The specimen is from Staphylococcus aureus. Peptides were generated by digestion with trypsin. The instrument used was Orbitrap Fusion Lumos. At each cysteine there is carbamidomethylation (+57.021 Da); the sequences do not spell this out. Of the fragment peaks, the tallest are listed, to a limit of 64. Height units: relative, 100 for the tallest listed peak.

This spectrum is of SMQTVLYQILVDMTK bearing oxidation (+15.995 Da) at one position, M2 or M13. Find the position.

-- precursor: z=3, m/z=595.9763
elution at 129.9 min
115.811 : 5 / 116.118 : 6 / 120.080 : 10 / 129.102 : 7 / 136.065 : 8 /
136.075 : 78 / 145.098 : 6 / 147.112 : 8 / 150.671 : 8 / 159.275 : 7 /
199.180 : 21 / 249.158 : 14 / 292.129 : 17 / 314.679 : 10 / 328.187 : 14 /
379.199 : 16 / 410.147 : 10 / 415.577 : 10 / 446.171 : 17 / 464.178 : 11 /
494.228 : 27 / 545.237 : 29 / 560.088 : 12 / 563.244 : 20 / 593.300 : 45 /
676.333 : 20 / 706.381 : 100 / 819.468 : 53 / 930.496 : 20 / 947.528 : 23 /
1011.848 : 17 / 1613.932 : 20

Ion(s) y5 at 593.300, y6 at 706.381 and y7 at 819.468: match for M2, no match for M13. Result: site M2, SM(+15.99)QTVLYQILVDMTK.

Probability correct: 99%
Peak identities:
706.38 → y6
136.08 → imm. Y
819.47 → y7
593.30 → y5
545.24 → b5-H2O
494.23 → y4
947.53 → y8
676.33 → b6
563.24 → b5
930.50 → y8-NH3
446.17 → b4-H2O
292.13 → int YQ
379.20 → y3
328.19 → int LVD
464.18 → b4
147.11 → y1
129.10 → y1-H2O